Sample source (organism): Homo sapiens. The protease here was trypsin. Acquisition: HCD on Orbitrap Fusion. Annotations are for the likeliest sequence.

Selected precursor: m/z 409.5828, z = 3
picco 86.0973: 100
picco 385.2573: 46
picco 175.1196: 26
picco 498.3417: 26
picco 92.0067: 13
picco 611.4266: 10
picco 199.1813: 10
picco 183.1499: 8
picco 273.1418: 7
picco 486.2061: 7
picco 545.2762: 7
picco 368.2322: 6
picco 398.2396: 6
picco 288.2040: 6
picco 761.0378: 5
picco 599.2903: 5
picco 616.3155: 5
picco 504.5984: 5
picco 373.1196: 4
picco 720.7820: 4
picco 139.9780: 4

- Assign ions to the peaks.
  86.0973 (immonium L/I); 175.1196 (y1); 199.1813 (a2); 288.2040 (y2); 368.2322 (y3-17); 385.2573 (y3); 398.2396 (b4); 498.3417 (y4); 545.2762 (b5); 599.2903 (b6-17); 611.4266 (y5); 616.3155 (b6)

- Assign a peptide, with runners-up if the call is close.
  LIGNM[Oxidation]ALLPIR
Estimated confidence: 99%